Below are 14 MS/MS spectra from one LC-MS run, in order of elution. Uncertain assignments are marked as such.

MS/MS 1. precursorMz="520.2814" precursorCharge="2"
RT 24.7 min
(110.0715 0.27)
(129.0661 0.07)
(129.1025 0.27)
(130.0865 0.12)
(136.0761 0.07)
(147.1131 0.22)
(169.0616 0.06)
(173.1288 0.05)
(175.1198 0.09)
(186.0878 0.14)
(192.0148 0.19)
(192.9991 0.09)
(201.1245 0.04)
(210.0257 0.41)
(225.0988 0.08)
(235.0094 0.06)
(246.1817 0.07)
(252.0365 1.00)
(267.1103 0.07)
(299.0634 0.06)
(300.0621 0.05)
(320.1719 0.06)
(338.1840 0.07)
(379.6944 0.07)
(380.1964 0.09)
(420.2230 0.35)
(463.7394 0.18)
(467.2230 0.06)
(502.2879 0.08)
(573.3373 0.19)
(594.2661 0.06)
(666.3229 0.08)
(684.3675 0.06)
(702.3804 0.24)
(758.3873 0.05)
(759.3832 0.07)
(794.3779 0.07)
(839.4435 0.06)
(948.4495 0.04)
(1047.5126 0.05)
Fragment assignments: 147.1131 is y1+; 246.1817 is y2+; 573.3373 is y6+; 702.3804 is y7+; 839.4435 is y8+; 420.2230 is y8++; 463.7394 is y9++; 201.1245 is b2+; 338.1840 is b3+; 467.2230 is b4+; 666.3229 is b7+; 794.3779 is b8+; 129.1025 is y1-H2O+; 130.0865 is y1-NH3+; 684.3675 is y7-H2O+; 320.1719 is b3-H2O+; 173.1288 is a2+; 129.0661 is internal AG; 225.0988 is internal SH; 267.1103 is internal HE; 110.0715 is immonium H
Peptide matches:
  LSHEAGAQVK | very strong, 99%

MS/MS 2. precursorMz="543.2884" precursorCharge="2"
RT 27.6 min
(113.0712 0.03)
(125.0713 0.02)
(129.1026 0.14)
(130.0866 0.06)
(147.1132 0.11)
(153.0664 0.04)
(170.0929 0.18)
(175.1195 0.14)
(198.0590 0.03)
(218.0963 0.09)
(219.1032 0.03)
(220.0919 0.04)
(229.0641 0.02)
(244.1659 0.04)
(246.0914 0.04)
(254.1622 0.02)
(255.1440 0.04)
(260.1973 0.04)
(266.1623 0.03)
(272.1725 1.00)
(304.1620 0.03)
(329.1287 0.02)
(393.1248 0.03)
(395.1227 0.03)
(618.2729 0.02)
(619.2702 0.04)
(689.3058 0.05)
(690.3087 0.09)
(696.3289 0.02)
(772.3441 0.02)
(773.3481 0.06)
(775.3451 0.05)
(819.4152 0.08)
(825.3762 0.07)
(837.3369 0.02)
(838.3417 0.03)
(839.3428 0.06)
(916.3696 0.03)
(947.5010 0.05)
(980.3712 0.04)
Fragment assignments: 147.1132 is y1+; 260.1973 is y2+; 819.4152 is y7+; 947.5010 is y8+; 266.1623 is b2+; 696.3289 is b6+; 825.3762 is b7+; 129.1026 is y1-H2O+; 130.0866 is y1-NH3+
Peptide matches:
  HKDVTDELK as its M+1 isotope | very strong, 99%

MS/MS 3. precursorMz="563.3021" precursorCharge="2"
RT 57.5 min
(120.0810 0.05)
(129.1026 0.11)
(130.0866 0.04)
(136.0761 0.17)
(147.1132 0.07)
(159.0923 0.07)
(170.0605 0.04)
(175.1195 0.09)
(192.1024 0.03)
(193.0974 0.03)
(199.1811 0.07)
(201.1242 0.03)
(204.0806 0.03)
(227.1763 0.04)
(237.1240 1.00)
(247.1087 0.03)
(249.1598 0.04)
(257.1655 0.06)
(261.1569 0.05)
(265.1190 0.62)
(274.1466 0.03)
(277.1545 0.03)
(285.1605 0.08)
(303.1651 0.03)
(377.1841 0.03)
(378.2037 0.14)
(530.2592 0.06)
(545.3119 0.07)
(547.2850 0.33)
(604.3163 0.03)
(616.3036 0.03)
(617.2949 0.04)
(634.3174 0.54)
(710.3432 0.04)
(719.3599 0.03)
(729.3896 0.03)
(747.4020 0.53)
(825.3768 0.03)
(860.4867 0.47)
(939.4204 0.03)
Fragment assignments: 175.1195 is y1+; 547.2850 is y5+; 274.1466 is y5++; 634.3174 is y6+; 747.4020 is y7+; 860.4867 is y8+; 265.1190 is b2+; 378.2037 is b3+; 530.2592 is y5-NH3+; 616.3036 is y6-H2O+; 617.2949 is y6-NH3+; 729.3896 is y7-H2O+; 247.1087 is b2-H2O+; 237.1240 is a2+; 199.1811 is internal LL-CO; 201.1242 is internal LS; 227.1763 is internal LL; 249.1598 is internal YL-CO; 277.1545 is internal YL; 136.0761 is immonium Y
Peptide matches:
  TYLLSPSSTR as its M+1 isotope | very strong, 99%

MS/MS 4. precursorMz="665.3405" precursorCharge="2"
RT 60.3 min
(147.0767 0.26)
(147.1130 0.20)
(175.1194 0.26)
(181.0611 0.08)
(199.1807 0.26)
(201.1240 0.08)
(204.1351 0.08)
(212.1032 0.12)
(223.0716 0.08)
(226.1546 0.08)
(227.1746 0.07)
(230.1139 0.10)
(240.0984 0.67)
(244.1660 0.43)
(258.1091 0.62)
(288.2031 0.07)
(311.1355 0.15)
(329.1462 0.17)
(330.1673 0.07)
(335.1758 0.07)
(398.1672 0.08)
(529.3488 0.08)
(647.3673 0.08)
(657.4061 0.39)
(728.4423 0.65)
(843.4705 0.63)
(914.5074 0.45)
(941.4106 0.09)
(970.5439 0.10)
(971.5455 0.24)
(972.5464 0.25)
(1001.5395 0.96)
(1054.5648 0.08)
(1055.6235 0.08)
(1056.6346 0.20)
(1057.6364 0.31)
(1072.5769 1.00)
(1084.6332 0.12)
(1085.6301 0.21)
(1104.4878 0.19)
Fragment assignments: 175.1194 is y1+; 288.2031 is y2+; 529.3488 is y4+; 657.4061 is y6+; 728.4423 is y7+; 843.4705 is y8+; 914.5074 is y9+; 1001.5395 is y10+; 1072.5769 is y11+; 258.1091 is b2+; 329.1462 is b3+; 1054.5648 is y11-H2O+; 240.0984 is b2-H2O+; 311.1355 is b3-H2O+; 398.1672 is b4-H2O+; 230.1139 is a2+; 199.1807 is internal IL-CO; 227.1746 is internal IL
Peptide matches:
  (ac)-SQASADAGAQILR | moderate, 80%
  anything else | very weak, 20%

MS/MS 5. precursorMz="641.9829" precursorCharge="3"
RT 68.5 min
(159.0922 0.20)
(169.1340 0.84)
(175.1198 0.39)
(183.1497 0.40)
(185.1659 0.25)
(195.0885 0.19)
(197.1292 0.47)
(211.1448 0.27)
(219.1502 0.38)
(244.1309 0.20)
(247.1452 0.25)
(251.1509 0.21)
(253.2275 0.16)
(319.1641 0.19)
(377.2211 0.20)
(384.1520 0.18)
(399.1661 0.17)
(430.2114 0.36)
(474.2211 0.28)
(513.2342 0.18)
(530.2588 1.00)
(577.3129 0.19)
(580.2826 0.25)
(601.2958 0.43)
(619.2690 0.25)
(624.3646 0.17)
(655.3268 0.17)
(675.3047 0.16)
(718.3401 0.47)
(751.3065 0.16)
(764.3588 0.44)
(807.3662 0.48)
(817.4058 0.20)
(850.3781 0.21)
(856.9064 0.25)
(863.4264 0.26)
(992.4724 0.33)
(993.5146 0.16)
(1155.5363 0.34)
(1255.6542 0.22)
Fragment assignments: 319.1641 is y3+; 530.2588 is y5+; 601.2958 is y6+; 764.3588 is y7+; 863.4264 is y8+; 992.4724 is y9+; 1155.5363 is y10+; 675.3047 is y12++; 807.3662 is y14++; 856.9064 is y15++; 211.1448 is b2+; 244.1309 is y2-H2O+; 513.2342 is y5-NH3+; 183.1497 is a2+; 169.1340 is internal PV-CO; 195.0885 is internal GH; 197.1292 is internal PV; 384.1520 is internal PNGD
Peptide matches:
  LPVTYGHYEVYAPNGDK as its M+1 isotope | very strong, 99%

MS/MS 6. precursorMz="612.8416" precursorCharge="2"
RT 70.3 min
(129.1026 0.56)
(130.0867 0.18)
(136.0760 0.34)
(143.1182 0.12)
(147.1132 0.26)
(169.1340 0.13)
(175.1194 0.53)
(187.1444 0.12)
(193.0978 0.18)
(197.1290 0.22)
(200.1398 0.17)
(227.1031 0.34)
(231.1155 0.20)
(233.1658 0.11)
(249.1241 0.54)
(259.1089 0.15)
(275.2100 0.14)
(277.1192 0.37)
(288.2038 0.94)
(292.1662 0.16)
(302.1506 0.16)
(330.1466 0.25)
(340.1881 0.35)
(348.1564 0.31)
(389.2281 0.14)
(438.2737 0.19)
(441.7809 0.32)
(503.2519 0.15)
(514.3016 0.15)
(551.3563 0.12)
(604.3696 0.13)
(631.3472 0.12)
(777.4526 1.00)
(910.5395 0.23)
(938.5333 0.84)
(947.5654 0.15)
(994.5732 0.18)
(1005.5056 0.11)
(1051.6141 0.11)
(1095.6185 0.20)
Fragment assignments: 147.1132 is y1+; 275.2100 is y2+; 438.2737 is y3+; 551.3563 is y4+; 777.4526 is y6+; 389.2281 is y6++; 947.5654 is y8+; 277.1192 is b2+; 348.1564 is b3+; 129.1026 is y1-H2O+; 130.0867 is y1-NH3+; 259.1089 is b2-H2O+; 330.1466 is b3-H2O+; 249.1241 is a2+; 340.1881 is internal PEI; 503.2519 is internal PEIY; 631.3472 is internal PEIYK; 136.0760 is immonium Y
Peptide matches:
  EFAVPEIYKK as its M+1 isotope | very strong, 99%

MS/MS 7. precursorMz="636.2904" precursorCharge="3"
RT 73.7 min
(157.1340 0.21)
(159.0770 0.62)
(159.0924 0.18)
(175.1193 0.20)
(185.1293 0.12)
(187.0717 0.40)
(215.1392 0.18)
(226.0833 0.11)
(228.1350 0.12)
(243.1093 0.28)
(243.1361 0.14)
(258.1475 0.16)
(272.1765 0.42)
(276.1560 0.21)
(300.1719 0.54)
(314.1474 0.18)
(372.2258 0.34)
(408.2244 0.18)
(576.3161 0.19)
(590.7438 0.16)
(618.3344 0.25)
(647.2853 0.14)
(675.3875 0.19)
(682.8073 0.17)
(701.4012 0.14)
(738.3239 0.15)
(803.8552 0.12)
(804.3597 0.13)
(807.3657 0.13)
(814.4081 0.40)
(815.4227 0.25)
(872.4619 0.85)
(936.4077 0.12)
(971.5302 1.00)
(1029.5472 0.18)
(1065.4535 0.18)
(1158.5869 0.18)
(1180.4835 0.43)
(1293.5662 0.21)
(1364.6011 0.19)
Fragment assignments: 276.1560 is y2+; 807.3657 is y6+; 936.4077 is y7+; 1065.4535 is y8+; 1180.4835 is y9+; 590.7438 is y9++; 1293.5662 is y10+; 647.2853 is y10++; 1364.6011 is y11+; 682.8073 is y11++; 803.8552 is y13++; 187.0717 is b2+; 258.1475 is y2-H2O+; 738.3239 is y12-NH3++; 159.0770 is a2+; 314.1474 is internal NQA; 804.3597 is y13++ isotope
Peptide matches:
  DALNQAIDEEMERDEK as its M+1 isotope | very strong, 99%

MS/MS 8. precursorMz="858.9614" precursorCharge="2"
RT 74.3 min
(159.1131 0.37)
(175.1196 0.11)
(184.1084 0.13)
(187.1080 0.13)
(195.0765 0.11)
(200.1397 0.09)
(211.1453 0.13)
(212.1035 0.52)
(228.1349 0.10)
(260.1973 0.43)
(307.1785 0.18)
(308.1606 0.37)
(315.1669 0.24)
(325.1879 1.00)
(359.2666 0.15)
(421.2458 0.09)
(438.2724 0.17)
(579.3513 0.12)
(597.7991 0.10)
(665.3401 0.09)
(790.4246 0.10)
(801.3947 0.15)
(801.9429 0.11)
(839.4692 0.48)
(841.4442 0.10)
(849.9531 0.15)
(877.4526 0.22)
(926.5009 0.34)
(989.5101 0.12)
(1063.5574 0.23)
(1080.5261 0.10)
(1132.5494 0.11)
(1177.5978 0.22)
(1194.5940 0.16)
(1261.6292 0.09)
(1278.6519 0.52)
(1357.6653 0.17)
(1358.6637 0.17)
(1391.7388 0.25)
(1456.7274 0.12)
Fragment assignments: 260.1973 is y2+; 359.2666 is y3+; 579.3513 is y5+; 839.4692 is y7+; 926.5009 is y8+; 1063.5574 is y9+; 1177.5978 is y10+; 1278.6519 is y11+; 1391.7388 is y12+; 212.1035 is b2+; 325.1879 is b3+; 438.2724 is b4+; 790.4246 is b7+; 877.4526 is b8+; 1194.5940 is b11+; 597.7991 is b11++; 1357.6653 is b12+; 1456.7274 is b13+; 1261.6292 is y11-NH3+; 195.0765 is b2-NH3+; 307.1785 is b3-H2O+; 308.1606 is b3-NH3+; 421.2458 is b4-NH3+; 184.1084 is a2+; 849.9531 is parent-NH3++; 211.1453 is internal PL; 1358.6637 is b12+ isotope
Peptide matches:
  NPLITNHSPYGYVLK as its M+1 isotope | very strong, 99%

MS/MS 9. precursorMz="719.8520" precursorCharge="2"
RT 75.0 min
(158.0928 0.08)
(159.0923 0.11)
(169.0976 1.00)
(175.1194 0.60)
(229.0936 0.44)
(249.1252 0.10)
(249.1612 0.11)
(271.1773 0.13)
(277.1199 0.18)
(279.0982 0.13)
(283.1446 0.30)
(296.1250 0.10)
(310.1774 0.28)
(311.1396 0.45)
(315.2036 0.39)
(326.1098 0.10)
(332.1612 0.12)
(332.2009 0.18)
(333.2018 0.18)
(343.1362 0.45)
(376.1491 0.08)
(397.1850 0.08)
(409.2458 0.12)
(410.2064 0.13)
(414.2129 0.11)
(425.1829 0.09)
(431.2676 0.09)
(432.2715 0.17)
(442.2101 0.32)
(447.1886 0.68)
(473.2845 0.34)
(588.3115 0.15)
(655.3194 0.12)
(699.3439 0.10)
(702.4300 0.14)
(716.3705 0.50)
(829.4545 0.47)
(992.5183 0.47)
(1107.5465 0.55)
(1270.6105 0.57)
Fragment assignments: 175.1194 is y1+; 473.2845 is y4+; 588.3115 is y5+; 716.3705 is y6+; 829.4545 is y7+; 992.5183 is y8+; 1107.5465 is y9+; 1270.6105 is y10+; 169.0976 is b2+; 332.1612 is b3+; 447.1886 is b4+; 158.0928 is y1-NH3+; 271.1773 is y2-NH3+; 699.3439 is y6-NH3+; 279.0982 is internal YD
Peptide matches:
  (+26)-AAYDYIQDQGLR | strong, 85%
  anything else | very weak, 15%

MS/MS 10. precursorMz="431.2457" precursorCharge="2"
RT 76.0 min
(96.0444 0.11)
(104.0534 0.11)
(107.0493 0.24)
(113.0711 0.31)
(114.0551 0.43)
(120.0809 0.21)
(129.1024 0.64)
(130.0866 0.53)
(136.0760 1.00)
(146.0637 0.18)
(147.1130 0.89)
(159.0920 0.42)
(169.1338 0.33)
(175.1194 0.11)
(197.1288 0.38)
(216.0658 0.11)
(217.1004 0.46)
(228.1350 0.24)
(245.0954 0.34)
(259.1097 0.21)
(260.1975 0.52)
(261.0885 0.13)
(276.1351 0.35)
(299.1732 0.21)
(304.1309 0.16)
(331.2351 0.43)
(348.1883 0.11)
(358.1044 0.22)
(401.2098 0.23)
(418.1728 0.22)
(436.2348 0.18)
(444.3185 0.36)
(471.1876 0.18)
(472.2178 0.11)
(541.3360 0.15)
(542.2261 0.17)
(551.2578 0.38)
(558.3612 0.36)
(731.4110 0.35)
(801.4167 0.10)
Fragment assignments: 147.1130 is y1+; 260.1975 is y2+; 331.2351 is y3+; 444.3185 is y4+; 558.3612 is y5+; 304.1309 is b2+; 418.1728 is b3+; 129.1024 is y1-H2O+; 130.0866 is y1-NH3+; 541.3360 is y5-NH3+; 113.0711 is a1+; 276.1351 is a2+; 228.1350 is internal NL; 299.1732 is internal NLA; 136.0760 is immonium Y
Peptide matches:
  (+26)-NYNLALK | strong, 85%
  anything else | very weak, 15%

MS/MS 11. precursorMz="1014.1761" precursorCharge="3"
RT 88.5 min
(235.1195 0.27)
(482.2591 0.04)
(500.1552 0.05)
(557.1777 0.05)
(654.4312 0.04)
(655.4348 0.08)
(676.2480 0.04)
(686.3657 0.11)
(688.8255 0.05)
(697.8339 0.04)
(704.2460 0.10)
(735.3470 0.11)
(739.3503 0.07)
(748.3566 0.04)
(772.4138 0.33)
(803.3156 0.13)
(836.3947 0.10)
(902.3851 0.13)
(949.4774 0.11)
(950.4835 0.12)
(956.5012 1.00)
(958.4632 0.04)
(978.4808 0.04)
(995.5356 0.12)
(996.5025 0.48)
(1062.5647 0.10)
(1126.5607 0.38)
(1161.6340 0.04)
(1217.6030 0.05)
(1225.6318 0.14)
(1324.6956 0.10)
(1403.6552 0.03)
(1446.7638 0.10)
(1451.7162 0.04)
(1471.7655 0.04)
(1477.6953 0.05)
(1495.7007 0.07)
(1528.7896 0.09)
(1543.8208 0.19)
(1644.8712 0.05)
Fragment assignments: 735.3470 is y6+; 836.3947 is y7+; 949.4774 is y8+; 1062.5647 is y9+; 1161.6340 is y10+; 1446.7638 is y13+; 1543.8208 is y14+; 772.4138 is y14++; 1644.8712 is y15+; 235.1195 is b2+; 697.8339 is b12++; 1495.7007 is b13+; 748.3566 is b13++; 688.8255 is b12-H2O++; 1477.6953 is b13-H2O+; 739.3503 is b13-H2O++; 482.2591 is internal PPSTV; 950.4835 is y8+ isotope
Peptide matches:
  HPGTPQYFLSHETPPSTVLLTPTC(cam)TTR as its M+2 isotope | strong, 90%

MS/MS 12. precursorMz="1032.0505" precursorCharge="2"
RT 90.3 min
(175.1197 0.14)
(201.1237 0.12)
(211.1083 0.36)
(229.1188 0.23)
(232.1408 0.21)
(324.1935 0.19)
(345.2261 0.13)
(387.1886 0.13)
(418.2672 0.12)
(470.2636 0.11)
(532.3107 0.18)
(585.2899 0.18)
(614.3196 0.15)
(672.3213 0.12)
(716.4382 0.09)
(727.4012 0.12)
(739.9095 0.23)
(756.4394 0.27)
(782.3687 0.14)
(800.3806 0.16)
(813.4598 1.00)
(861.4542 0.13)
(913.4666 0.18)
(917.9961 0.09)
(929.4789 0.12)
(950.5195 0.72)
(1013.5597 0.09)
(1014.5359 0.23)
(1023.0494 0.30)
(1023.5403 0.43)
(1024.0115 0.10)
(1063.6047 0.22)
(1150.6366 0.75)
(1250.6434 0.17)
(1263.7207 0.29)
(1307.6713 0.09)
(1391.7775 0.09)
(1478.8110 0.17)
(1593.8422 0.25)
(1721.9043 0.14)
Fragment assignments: 175.1197 is y1+; 232.1408 is y2+; 345.2261 is y3+; 756.4394 is y7+; 813.4598 is y8+; 950.5195 is y9+; 1063.6047 is y10+; 532.3107 is y10++; 1150.6366 is y11+; 1263.7207 is y12+; 1391.7775 is y13+; 1478.8110 is y14+; 739.9095 is y14++; 1593.8422 is y15+; 1721.9043 is y16+; 861.4542 is y16++; 917.9961 is y17++; 229.1188 is b2+; 470.2636 is b4+; 585.2899 is b5+; 672.3213 is b6+; 800.3806 is b7+; 913.4666 is b8+; 1250.6434 is b11+; 1307.6713 is b12+; 211.1083 is b2-H2O+; 324.1935 is b3-H2O+; 782.3687 is b7-H2O+; 201.1237 is a2+; 1023.0494 is parent-H2O++; 1023.5403 is parent-NH3++
Peptide matches:
  (ac)-VSIQDSQISLHGPNSIIGR | strong, 85%
  anything else | very weak, 15%

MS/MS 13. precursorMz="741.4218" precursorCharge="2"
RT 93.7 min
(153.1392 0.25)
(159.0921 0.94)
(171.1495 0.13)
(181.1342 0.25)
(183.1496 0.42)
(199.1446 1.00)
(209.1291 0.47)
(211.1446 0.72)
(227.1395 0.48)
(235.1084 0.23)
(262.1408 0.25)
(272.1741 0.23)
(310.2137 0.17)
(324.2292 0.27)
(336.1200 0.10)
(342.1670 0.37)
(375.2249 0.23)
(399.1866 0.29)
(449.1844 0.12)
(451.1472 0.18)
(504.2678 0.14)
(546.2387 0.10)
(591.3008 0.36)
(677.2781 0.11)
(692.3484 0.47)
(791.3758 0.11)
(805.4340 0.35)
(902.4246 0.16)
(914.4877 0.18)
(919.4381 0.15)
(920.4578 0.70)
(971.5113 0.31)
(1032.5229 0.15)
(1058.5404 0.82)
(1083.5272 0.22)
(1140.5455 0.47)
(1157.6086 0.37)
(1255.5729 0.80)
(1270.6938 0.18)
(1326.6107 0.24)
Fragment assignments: 272.1741 is y2+; 914.4877 is y8+; 971.5113 is y9+; 1058.5404 is y10+; 1157.6086 is y11+; 1270.6938 is y12+; 211.1446 is b2+; 324.2292 is b3+; 183.1496 is a2+; 310.2137 is internal PLV
Peptide matches:
  LPLVSGPNFNVAPR as its M+1 isotope | strong, 90%

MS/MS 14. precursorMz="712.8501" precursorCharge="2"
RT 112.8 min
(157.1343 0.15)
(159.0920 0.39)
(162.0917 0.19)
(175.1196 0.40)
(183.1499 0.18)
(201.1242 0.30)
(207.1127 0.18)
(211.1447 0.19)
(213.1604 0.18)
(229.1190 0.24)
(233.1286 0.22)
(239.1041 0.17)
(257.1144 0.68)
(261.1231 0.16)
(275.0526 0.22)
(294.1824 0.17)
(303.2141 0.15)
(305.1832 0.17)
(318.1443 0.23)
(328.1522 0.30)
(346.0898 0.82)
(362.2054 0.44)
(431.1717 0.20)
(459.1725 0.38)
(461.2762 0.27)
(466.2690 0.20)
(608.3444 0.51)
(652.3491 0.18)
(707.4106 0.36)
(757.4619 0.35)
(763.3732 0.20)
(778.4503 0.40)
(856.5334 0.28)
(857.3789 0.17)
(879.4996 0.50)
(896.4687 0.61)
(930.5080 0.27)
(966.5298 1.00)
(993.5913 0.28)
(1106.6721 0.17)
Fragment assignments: 305.1832 is y3+; 362.2054 is y4+; 461.2762 is y5+; 608.3444 is y6+; 707.4106 is y7+; 778.4503 is y8+; 879.4996 is y9+; 966.5298 is y10+; 275.0526 is b2+; 346.0898 is b3+; 459.1725 is b4+; 201.1242 is y2-NH3+
Peptide matches:
  C(pyrocam)MALSTAVFVGSAK | moderate, 75%
  anything else | very weak, 25%

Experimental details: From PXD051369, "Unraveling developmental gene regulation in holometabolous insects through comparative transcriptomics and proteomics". The specimen is from Bombyx mori. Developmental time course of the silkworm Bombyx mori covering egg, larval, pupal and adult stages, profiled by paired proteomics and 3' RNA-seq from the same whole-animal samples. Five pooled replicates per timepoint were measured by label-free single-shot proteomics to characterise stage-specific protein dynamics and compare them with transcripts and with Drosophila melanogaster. Sample conditions: material: whole animal; time: pupa, day 3 post-pupation; stage: pupa. The digest was prepared with trypsin. How were the spectra acquired? On Orbitrap Exploris 480, using HCD.